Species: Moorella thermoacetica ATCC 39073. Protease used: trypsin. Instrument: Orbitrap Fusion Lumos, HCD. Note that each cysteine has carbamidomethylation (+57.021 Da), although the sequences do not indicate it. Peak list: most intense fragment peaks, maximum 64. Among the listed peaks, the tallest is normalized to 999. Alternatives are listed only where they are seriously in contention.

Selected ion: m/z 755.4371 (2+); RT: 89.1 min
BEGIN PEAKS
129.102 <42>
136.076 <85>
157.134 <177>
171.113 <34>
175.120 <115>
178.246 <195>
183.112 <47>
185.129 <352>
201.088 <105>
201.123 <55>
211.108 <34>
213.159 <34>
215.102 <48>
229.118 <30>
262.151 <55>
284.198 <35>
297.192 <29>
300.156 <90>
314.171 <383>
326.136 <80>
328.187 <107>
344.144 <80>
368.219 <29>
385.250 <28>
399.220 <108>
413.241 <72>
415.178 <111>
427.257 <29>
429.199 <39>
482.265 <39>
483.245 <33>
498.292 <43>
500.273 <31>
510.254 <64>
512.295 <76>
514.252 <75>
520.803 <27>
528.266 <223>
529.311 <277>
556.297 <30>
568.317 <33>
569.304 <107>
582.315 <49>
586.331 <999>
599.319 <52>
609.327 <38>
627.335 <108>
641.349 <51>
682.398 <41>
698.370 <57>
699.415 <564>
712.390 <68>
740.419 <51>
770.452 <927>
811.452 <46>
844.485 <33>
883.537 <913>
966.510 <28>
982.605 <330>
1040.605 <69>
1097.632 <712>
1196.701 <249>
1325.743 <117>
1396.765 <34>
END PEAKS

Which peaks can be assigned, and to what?
ion	m/z
y1	175.120
y2	262.151
y5	529.311
y6	586.331
y7	699.415
y8	770.452
y9	883.537
y10	982.605
y11	1097.632
y12	1196.701
y13	1325.743
b2	185.129
b3	314.171
b4	413.241
b5	528.266
b6	627.335
b7	740.419
b8	811.452
y6-H2O	568.317
y6-NH3	569.304
b5-H2O	510.254
b6-H2O	609.327
a2	157.134
a5	500.273
internal-IG	171.113
internal-LS-H2O	183.112
internal-AE	201.088
internal-LS	201.123
internal-EV-H2O	211.108
internal-VL	213.159
internal-VD	215.102
internal-EV	229.118
internal-VLA	284.198
internal-AEV	300.156
internal-EVD-H2O	326.136
internal-DVL	328.187
internal-EVD	344.144
internal-VDVL	427.257

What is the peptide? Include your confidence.
* LAEVDVLAIGPGLSR	0.99

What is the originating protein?
Bifunctional NAD(P)H-hydrate repair enzyme Nnr (nnr, Q2RGI2), residues 327 to 341 (shared; other genes: 1).